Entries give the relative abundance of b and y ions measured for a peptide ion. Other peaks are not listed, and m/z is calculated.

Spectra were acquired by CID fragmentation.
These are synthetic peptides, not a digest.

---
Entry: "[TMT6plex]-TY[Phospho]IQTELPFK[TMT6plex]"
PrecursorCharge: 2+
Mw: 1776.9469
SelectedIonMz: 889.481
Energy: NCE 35
mz: [331.218, 376.276, 523.344, 574.248, 620.397, 687.332, 733.481, 815.390, 862.524, 916.438, 963.571, 1045.480, 1091.630, 1158.565, 1204.714, 1255.617, 1402.686, 1447.744]
intensity: [3, 15, 6, 5, 100, 10, 42, 16, 12, 2, 17, 36, 11, 65, 8, 1, 7, 3]
label: ["b1", "y1", "y2", "b2", "y3", "b3", "y4", "b4", "y5", "b5", "y6", "b6", "y7", "b7", "y8", "b8", "b9", "y9"]

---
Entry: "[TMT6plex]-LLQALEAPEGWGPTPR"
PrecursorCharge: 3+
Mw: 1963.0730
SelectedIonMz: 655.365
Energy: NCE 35
mz: [272.172, 343.254, 357.190, 385.701, 450.222, 456.338, 470.272, 498.749, 527.294, 534.267, 584.397, 598.788, 690.849, 713.373, 768.518, 770.394, 897.561, 899.437, 968.598, 996.490, 1067.527, 1196.569, 1251.715, 1437.794]
intensity: [10, 5, 1, 8, 13, 14, 32, 100, 56, 32, 93, 12, 2, 12, 12, 14, 28, 5, 58, 56, 6, 4, 3, 2]
label: ["y2", "b1", "y6 2+", "y7 2+", "y8 2+", "b2", "y4", "y9 2+", "y5", "y10 2+", "b3", "y11 2+", "y13 2+", "y6", "b5", "y7", "b6", "y8", "b7", "y9", "y10", "y11", "b10", "b11"]

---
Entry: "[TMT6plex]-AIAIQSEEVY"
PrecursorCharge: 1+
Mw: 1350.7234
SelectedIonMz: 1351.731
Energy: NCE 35
mz: [414.291, 485.328, 598.413, 726.471, 813.503, 942.546, 1071.588, 1170.657]
intensity: [5, 16, 18, 21, 11, 23, 89, 100]
label: ["b2", "b3", "b4", "b5", "b6", "b7", "b8", "b9"]

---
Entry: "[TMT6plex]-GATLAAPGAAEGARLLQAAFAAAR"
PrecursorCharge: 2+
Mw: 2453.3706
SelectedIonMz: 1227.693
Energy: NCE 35
mz: [358.229, 388.230, 459.276, 535.299, 572.361, 606.336, 643.398, 658.383, 677.373, 712.396, 714.435, 722.905, 793.942, 805.432, 811.488, 822.452, 825.480, 868.509, 870.979, 889.510, 906.497, 918.516, 925.028, 939.546, 942.016, 960.547, 998.558, 1010.583, 1031.600, 1034.081, 1049.082, 1069.600, 1084.600, 1105.118, 1139.626, 1140.637, 1187.701, 1196.647, 1258.738, 1267.684, 1315.759, 1423.786, 1444.802, 1515.839, 1536.870, 1586.876, 1643.898, 1649.954, 1740.950, 1778.012, 1811.988, 1849.049, 1883.025, 1920.086]
intensity: [4, 1, 23, 3, 52, 3, 94, 8, 9, 4, 100, 2, 1, 8, 4, 4, 2, 9, 25, 6, 15, 10, 12, 15, 17, 18, 24, 22, 18, 30, 11, 33, 11, 59, 62, 61, 11, 53, 3, 4, 74, 14, 4, 5, 4, 4, 1, 8, 16, 10, 5, 6, 3, 4]
label: ["b2", "y4", "b3", "y5", "b4", "y6", "b5", "y13 2+", "y7", "b14 2+", "b6", "y14 2+", "y16 2+", "y8", "b7", "y17 2+", "b16 2+", "b8", "y18 2+", "b17 2+", "y19 2+", "y9", "b18 2+", "b9", "y20 2+", "b19 2+", "y21 2+", "b10", "y10", "b20 2+", "y22 2+", "b21 2+", "y23 2+", "b22 2+", "b11", "b23 2+", "y11", "b12", "y12", "b13", "y13", "b14", "y14", "y15", "b15", "y16", "y17", "b16", "y18", "b17", "y19", "b18", "y20", "b19"]

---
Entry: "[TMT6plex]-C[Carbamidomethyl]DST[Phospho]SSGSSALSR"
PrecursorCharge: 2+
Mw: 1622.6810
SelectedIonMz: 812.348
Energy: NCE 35
mz: [262.151, 375.235, 390.201, 446.272, 505.228, 533.304, 592.260, 617.751, 620.336, 677.358, 764.390, 773.274, 851.422, 860.306, 947.338, 1004.359, 1032.436, 1119.468, 1234.495, 1249.461, 1362.545, 1449.577]
intensity: [3, 2, 7, 4, 64, 5, 6, 2, 10, 21, 15, 14, 100, 2, 2, 4, 1, 19, 3, 2, 5, 1]
label: ["y2", "y3", "b1", "y4", "b2", "y5", "b3", "y12 2+", "y6", "y7", "y8", "b4", "y9", "b5", "b6", "b7", "y10", "y11", "y12", "b10", "b11", "b12"]

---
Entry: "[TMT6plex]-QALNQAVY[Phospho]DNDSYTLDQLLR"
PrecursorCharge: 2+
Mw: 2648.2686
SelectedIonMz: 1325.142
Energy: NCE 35
mz: [401.287, 429.266, 529.346, 542.350, 644.373, 656.393, 669.338, 757.457, 784.451, 848.367, 855.489, 858.504, 954.557, 997.449, 1021.568, 1054.470, 1108.600, 1111.012, 1146.531, 1197.587, 1223.627, 1312.614, 1337.670, 1426.656, 1452.697, 1541.683, 1695.726, 1791.779, 1794.795, 1865.832, 1892.827]
intensity: [2, 12, 43, 11, 11, 19, 3, 12, 37, 1, 39, 14, 43, 13, 13, 10, 100, 9, 4, 26, 22, 29, 62, 13, 19, 50, 23, 2, 20, 19, 3]
label: ["y3", "b2", "y4", "b3", "y5", "b4", "y11 2+", "y6", "b5", "y13 2+", "b6", "y7", "b7", "y16 2+", "y8", "y17 2+", "y9", "y18 2+", "y19 2+", "b8", "y10", "b9", "y11", "b10", "y12", "b11", "y13", "b13", "y14", "y15", "b14"]

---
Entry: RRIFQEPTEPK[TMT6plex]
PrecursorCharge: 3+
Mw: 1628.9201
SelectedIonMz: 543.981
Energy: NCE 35
mz: [213.650, 237.168, 287.185, 301.689, 313.210, 351.214, 352.213, 376.276, 400.739, 415.735, 426.294, 464.262, 465.261, 473.328, 514.785, 529.290, 573.362, 579.307, 602.371, 627.833, 659.366, 701.421, 703.419, 737.417, 800.472, 830.463, 929.514, 1157.606]
intensity: [2, 5, 3, 1, 3, 14, 2, 27, 7, 77, 3, 9, 3, 100, 20, 34, 3, 41, 8, 4, 1, 5, 7, 48, 50, 4, 4, 1]
label: ["b3 2+", "y2 2+", "b4 2+", "y3 2+", "b2", "b5 2+", "y4 2+", "y1", "y5 2+", "b6 2+", "b3", "b7 2+", "y6 2+", "y2", "b8 2+", "y7 2+", "b4", "b9 2+", "y3", "b10 2+", "y9 2+", "b5", "y4", "y10 2+", "y5", "b6", "y6", "b9"]

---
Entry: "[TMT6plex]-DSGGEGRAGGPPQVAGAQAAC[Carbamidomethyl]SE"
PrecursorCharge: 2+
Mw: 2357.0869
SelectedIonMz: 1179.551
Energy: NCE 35
mz: [345.197, 395.123, 432.229, 489.251, 537.197, 546.272, 585.789, 634.315, 665.256, 675.315, 698.344, 732.336, 736.293, 747.879, 783.397, 793.315, 811.908, 847.426, 864.352, 888.437, 906.918, 911.456, 946.974, 959.474, 963.420, 982.493, 1007.456, 1016.496, 1062.508, 1073.517, 1091.479, 1106.024, 1188.531, 1267.623, 1285.584, 1342.606, 1395.681, 1399.627, 1470.664, 1494.750, 1565.787, 1622.808, 1626.765, 1683.787, 1693.846, 1812.829, 1821.904, 1869.851, 1892.941, 1926.872, 1963.978]
intensity: [16, 3, 4, 6, 3, 9, 1, 2, 3, 38, 14, 7, 1, 19, 26, 5, 29, 27, 9, 24, 1, 79, 100, 15, 4, 49, 3, 36, 56, 52, 4, 34, 4, 4, 43, 9, 24, 7, 4, 35, 37, 11, 5, 41, 19, 3, 7, 5, 4, 8, 4]
label: ["b1", "y3", "b2", "b3", "y5", "b4", "b11 2+", "b12 2+", "y6", "b5", "b13 2+", "b6", "y7", "b14 2+", "b15 2+", "y8", "b16 2+", "b17 2+", "y9", "b7", "y19 2+", "b18 2+", "b19 2+", "b8", "y10", "b20 2+", "y22 2+", "b9", "b21 2+", "b10", "y11", "b22 2+", "y12", "b12", "y13", "y14", "b13", "y15", "y16", "b14", "b15", "b16", "y17", "y18", "b17", "y19", "b18", "y20", "b19", "y21", "b20"]

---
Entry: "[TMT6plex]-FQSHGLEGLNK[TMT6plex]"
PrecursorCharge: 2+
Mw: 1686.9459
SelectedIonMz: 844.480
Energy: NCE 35
mz: [376.276, 377.239, 393.708, 395.237, 450.250, 490.319, 505.297, 543.282, 548.819, 592.329, 603.403, 656.365, 660.424, 729.388, 786.410, 789.467, 899.494, 902.551, 959.572, 1028.536, 1085.558, 1096.631, 1183.663, 1198.642, 1311.722, 1312.685]
intensity: [27, 35, 2, 3, 1, 30, 48, 3, 9, 37, 11, 5, 100, 45, 32, 44, 29, 21, 90, 66, 11, 44, 38, 19, 11, 26]
label: ["y1", "b1", "b5 2+", "y5 2+", "b6 2+", "y2", "b2", "b8 2+", "y8 2+", "b3", "y3", "y10 2+", "y4", "b4", "b5", "y5", "b6", "y6", "y7", "b7", "b8", "y8", "y9", "b9", "y10", "b10"]

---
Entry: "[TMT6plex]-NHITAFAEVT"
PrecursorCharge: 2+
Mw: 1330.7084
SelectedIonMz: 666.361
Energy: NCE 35
mz: [457.258, 492.777, 557.298, 594.356, 606.832, 637.319, 738.367, 766.441, 913.509, 984.546, 1113.589]
intensity: [6, 4, 63, 1, 100, 1, 3, 1, 3, 3, 2]
label: ["b6 2+", "b7 2+", "b8 2+", "b3", "b9 2+", "y6", "y7", "b5", "b6", "b7", "b8"]

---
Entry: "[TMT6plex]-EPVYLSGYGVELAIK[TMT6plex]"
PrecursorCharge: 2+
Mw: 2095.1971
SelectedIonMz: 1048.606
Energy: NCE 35
mz: [359.213, 376.276, 456.266, 479.810, 489.360, 555.334, 560.397, 561.342, 589.853, 633.369, 673.481, 718.397, 771.442, 802.524, 820.977, 831.481, 869.503, 901.592, 918.513, 958.613, 975.535, 1121.677, 1138.598, 1178.698, 1195.620, 1265.730, 1294.688, 1378.814, 1423.731, 1536.815, 1541.878, 1607.852, 1720.936, 1737.999]
intensity: [45, 61, 3, 5, 58, 34, 58, 18, 8, 5, 37, 61, 11, 50, 5, 55, 13, 13, 47, 100, 24, 11, 50, 74, 3, 92, 24, 39, 34, 21, 18, 24, 29, 79]
label: ["b1", "y1", "b2", "y7 2+", "y2", "b3", "y3", "y8 2+", "y9 2+", "y10 2+", "y4", "b4", "y12 2+", "y5", "y13 2+", "b5", "y14 2+", "y6", "b6", "y7", "b7", "y8", "b8", "y9", "b9", "y10", "b10", "y11", "b11", "b12", "y12", "b13", "b14", "y14"]

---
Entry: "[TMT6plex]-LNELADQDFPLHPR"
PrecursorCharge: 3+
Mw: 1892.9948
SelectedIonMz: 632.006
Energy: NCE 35
mz: [205.119, 272.172, 310.187, 343.254, 383.722, 409.231, 441.235, 457.297, 505.264, 522.315, 586.340, 619.367, 654.838, 699.424, 766.436, 770.461, 811.922, 860.449, 881.463, 885.488, 1009.521, 1013.547, 1124.548, 1128.573, 1195.585, 1275.642, 1485.779]
intensity: [2, 47, 26, 3, 27, 22, 4, 4, 13, 14, 36, 100, 6, 41, 30, 55, 42, 2, 24, 41, 4, 5, 4, 36, 2, 15, 6]
label: ["y3 2+", "y2", "y5 2+", "b1", "y6 2+", "y3", "y7 2+", "b2", "y8 2+", "y4", "b3", "y5", "y11 2+", "b4", "y6", "b5", "b12 2+", "b13 2+", "y7", "b6", "y8", "b7", "y9", "b8", "y10", "b9", "b11"]

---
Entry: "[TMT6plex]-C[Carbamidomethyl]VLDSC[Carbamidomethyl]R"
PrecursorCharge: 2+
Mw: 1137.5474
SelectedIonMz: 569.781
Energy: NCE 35
mz: [175.119, 335.150, 375.184, 390.201, 422.182, 489.269, 537.209, 602.353, 650.293, 717.380, 749.361, 804.412, 964.443]
intensity: [6, 1, 2, 8, 96, 11, 6, 10, 6, 100, 8, 7, 8]
label: ["y1", "y2", "y6 2+", "b1", "y3", "b2", "y4", "b3", "y5", "b4", "y6", "b5", "b6"]

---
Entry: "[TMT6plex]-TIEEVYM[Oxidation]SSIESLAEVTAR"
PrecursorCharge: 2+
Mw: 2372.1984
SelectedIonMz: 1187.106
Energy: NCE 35
mz: [347.204, 444.302, 446.272, 573.345, 575.315, 646.352, 702.387, 801.456, 836.417, 846.468, 900.938, 964.519, 965.459, 975.511, 1088.595, 1111.554, 1175.627, 1198.586, 1262.659, 1285.618, 1409.694, 1527.745, 1572.757, 1614.777, 1671.826, 1727.861, 1798.898, 1800.868, 1927.941, 1929.911]
intensity: [5, 42, 25, 36, 17, 37, 97, 100, 5, 59, 8, 59, 7, 69, 31, 27, 49, 10, 53, 20, 19, 75, 59, 22, 24, 3, 14, 29, 15, 46]
label: ["y3", "b2", "y4", "b3", "y5", "y6", "b4", "b5", "y15 2+", "y8", "y16 2+", "b6", "y17 2+", "y9", "y10", "b7", "y11", "b8", "y12", "b9", "y13", "b11", "y14", "b12", "y15", "b13", "b14", "y16", "b15", "y17"]